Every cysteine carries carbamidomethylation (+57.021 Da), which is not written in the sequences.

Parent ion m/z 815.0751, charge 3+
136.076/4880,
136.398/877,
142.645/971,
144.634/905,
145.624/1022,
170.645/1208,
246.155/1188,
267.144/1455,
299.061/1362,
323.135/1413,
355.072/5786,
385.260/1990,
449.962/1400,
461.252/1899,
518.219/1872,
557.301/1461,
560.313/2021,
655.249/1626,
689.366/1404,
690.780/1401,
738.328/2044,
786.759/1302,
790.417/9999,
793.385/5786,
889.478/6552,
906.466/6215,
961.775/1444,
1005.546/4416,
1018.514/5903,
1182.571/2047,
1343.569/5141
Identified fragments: 461.252 -> y4; 560.313 -> y5 +V; 689.366 -> y6 +E; 790.417 -> y7 +T; 889.478 -> y8 +V; 1018.514 -> y9 +E; 793.385 -> b7; 906.466 -> b8 +L; 1005.546 -> b9 +V; 136.076 -> immonium Y
Possible peptides:
* EELHANVLVAGEYEVTEVTGQR - very likely, 90%
Modified residues: none | Formula: C105H167N29O38 | Calculated mass: 2442.2027 Da | Precursor error: +0.3 ppm | Intensity explained: 56% | Protein match: Transmembrane emp24 domain-containing protein bai isoform X1 (LOC113492483, A0A7E5VBT6) | Residues: 34-55

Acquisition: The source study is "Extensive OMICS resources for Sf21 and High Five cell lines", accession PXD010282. Species listed for the study: Spodoptera frugiperda and Trichoplusia ni. Experimental condition: strain: High Five; material: cells; extract: tryptic peptides, high pH reversed-phase prefractionated; method: MaxQuant Andromeda peak list, HCD FTMS. enzyme=trypsin. Fragment m/z values are singly charged equivalents where a charge could be assigned, and as recorded otherwise.